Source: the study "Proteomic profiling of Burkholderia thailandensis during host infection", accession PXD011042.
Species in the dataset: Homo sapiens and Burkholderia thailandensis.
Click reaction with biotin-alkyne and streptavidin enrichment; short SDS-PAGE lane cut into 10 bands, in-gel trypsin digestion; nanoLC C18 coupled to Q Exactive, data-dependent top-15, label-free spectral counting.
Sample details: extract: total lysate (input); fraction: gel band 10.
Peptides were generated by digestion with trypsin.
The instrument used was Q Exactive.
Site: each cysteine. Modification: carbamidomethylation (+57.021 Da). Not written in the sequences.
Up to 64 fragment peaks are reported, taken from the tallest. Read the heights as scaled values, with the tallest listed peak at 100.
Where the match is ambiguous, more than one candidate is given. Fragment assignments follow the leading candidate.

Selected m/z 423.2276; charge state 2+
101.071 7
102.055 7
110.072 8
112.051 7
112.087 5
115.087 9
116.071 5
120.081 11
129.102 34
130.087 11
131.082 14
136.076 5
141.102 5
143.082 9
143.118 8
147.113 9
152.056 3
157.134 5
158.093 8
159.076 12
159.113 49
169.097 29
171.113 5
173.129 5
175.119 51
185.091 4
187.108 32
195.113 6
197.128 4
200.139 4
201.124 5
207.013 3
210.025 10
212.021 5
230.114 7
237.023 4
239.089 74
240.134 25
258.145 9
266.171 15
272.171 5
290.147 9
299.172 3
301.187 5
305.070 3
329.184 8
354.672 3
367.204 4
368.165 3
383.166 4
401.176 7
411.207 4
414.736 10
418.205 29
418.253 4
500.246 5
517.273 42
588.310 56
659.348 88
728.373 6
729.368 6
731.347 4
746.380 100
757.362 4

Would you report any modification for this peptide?
None to report.

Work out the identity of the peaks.
- 175.119: y1 +R
- 290.147: y2 +D
- 418.205: y3 +Q
- 517.273: y4 +V
- 588.310: y5 +A
- 659.348: y6 +A
- 746.380: y7 +S
- 187.108: b2 +VS
- 258.145: b3 +A
- 329.184: b4 +A
- 158.093: y1-NH3
- 401.176: y3-NH3
- 500.246: y4-NH3
- 728.373: y7-H2O
- 169.097: b2-H2O
- 240.134: b3-H2O
- 159.113: a2
- 301.187: a4
- 115.087: internal-AA-CO
- 131.082: internal-SA-CO
- 143.082: internal-AA
- 143.118: internal-AV-CO
- 159.076: internal-SA
- 171.113: internal-AV
- 230.114: internal-SAA
- 299.172: internal-AVQ
- 101.071: Q immonium
- 112.087: R-NH3 immonium

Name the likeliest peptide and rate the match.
{"VSAAVQDR": "99%"}

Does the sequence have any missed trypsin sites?
Count: 0.

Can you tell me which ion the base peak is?
m/z: 746.380 | Ion: y7 | Description: the last 7 residues (SAAVQDR), charge 1+

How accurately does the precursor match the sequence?
Theoretical m/z 423.2274; mass error +0.4 ppm.

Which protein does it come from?
DUF4136 domain-containing protein (C7S16_0334, A0AAW9D1F0, Burkholderia thailandensis), residues 135 to 142.